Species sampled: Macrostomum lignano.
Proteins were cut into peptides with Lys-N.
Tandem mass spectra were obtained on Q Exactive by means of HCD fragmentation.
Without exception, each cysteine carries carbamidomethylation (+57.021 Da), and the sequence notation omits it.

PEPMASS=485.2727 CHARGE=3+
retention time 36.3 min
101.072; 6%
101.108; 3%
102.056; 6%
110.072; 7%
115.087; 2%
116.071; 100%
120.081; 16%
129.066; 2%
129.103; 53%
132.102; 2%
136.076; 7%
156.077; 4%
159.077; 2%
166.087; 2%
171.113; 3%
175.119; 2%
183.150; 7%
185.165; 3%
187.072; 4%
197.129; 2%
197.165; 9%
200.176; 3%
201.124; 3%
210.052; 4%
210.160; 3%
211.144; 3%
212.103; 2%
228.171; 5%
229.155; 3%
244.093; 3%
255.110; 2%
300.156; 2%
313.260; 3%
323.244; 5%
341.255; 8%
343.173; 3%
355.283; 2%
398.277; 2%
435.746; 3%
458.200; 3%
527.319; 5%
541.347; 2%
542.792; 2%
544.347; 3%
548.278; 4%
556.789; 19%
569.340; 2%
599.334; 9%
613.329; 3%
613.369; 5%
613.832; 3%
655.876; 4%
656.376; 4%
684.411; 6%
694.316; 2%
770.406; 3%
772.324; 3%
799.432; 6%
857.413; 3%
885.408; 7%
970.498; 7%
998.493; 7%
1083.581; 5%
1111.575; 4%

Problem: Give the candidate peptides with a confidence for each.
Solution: KVIGEQDADRLLP
How sure: very strong, 99%

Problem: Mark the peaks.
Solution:
ion	m/z
Imm-Q	101.072
a1	101.108
Imm-E	102.056
y1	116.071
internal GE-CO	159.077
internal IG	171.113
internal GE	187.072
a2	200.176
b2-H2O	210.160
b2-NH3	211.144
b2	228.171
y2	229.155
internal QD	244.093
internal IGE	300.156
a3	313.260
b3-H2O	323.244
b3	341.255
internal ADR	343.173
b4	398.277
internal DADR	458.200
b5	527.319
b10-NH3 2+	548.278
b10 2+	556.789
b11 2+	613.329
y5	613.369
b11 2+ isotope	613.832
y6	684.411
b7	770.406
y7	799.432

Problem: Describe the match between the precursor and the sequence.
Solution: Taking 485.2718 as the calculated m/z, the error equals +1.8 ppm.

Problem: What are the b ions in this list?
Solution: b2, b3, b4, b5, b7, b10 and b11.